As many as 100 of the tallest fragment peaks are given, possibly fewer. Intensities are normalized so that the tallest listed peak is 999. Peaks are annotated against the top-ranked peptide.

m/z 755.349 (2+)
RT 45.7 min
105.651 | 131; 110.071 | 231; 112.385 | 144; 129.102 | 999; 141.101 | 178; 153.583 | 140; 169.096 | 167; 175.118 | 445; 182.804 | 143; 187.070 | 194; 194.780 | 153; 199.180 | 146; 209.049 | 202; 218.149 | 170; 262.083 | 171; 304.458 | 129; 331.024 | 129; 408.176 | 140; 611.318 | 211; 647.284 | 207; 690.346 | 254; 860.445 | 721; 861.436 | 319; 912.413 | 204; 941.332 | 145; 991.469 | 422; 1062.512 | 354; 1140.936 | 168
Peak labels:
- y1, 175.118
- y6, 690.346
- y8, 860.445
- y9, 991.469
- y10, 1062.512
- b2-H2O, 169.096
Candidates, best first:
1) VSNM[Oxidation]AMGITEAVDR (strong)
Calculated monoisotopic mass: 1508.6963 Da; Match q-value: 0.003; Protein: Putative 2-oxoglutarate-Fe(II) oxygenase superfamily (NITMOv2_0492, A0A0K2G7K3); Protein's organism: Nitrospira moscoviensis; Measured neutral mass: 1508.683 Da; Residues the ladder does not order: V1-M4, G7-I8, T9-D13

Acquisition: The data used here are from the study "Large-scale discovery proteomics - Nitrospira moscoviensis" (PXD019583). Origin (species): Nitrospira moscoviensis. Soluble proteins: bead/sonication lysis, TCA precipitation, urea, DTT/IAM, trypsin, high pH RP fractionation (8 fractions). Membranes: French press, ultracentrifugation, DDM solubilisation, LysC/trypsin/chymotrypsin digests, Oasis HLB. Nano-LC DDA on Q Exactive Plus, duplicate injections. Sample conditions: run type: fraction series; strain: M-1; genome: NZ_CP011801.1; material: cells; medium: NOB mineral salts medium with nitrite; setting: membrane bioreactor, steady state; extract: soluble protein fraction, high pH reversed-phase fractionated; fraction: high pH fraction 4. The protease here was trypsin.